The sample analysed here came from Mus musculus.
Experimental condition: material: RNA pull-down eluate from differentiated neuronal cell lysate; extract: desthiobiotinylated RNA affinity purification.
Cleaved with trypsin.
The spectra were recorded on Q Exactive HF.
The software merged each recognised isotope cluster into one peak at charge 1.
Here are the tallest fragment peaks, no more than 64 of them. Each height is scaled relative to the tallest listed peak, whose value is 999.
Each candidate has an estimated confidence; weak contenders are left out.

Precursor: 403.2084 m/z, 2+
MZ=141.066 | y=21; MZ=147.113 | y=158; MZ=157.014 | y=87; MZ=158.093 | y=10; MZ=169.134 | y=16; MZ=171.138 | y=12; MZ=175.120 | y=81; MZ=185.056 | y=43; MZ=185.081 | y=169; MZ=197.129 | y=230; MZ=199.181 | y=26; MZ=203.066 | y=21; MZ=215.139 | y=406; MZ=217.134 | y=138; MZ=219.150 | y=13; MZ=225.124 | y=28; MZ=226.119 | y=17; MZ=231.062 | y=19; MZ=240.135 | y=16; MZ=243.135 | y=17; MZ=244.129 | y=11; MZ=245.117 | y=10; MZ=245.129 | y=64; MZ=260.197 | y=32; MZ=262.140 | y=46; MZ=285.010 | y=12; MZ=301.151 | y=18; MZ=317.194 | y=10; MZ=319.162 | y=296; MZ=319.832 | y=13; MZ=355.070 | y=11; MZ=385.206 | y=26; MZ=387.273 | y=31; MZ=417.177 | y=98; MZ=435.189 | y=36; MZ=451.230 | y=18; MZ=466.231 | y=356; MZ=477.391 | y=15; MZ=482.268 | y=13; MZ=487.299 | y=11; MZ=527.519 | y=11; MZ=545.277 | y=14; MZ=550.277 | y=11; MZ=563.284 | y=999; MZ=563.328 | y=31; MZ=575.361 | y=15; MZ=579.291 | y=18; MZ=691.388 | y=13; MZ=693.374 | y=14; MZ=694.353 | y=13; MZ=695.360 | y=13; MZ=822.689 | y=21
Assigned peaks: 147.113 (y1 +K) | 262.140 (y2 +D) | 319.162 (y3 +G) | 466.231 (y4 +F) | 563.284 (y5 +P) | 243.135 (b2 +EL) | 244.129 (y2-H2O) | 245.117 (y2-NH3) | 301.151 (y3-H2O) | 545.277 (y5-H2O) | 225.124 (b2-H2O) | 215.139 (a2) | 217.134 (internal PF-CO) | 245.129 (internal PF) | 417.177 (internal PFGD)
Candidate peptides: {"ELPFGDK": "confident, 99%"}
Modified residues: none
Theoretical neutral mass: 804.4018 Da
Precursor mass error: +0.6 ppm
Bonds covered: 5 of 6
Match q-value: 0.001
Stretches of unproven order: E1-L2